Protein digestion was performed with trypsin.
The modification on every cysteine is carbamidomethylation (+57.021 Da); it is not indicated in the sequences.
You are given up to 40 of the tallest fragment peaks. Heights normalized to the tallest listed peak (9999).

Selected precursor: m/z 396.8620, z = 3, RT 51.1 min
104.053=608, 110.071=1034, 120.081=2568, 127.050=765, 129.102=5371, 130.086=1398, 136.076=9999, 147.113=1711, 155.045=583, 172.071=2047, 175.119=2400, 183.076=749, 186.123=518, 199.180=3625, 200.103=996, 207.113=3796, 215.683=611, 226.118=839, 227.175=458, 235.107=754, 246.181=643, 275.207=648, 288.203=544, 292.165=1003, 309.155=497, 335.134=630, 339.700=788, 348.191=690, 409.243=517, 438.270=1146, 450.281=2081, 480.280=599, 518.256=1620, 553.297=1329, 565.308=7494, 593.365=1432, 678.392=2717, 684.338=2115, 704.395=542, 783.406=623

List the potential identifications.
1. AYGNVMDYKK, probability 99%

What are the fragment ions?
136.076 is immonium Y, 129.102 is y1-H2O+, 207.113 is a2+, 684.338 is y5+, 147.113 is y1+, 130.086 is y1-NH3+, 553.297 is y4+, 438.270 is y3+, 235.107 is b2+, 275.207 is y2+, 335.134 is internal YGN, 783.406 is y6+, 104.053 is immonium M

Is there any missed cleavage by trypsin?
1 altogether: after K9.

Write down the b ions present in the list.
b2.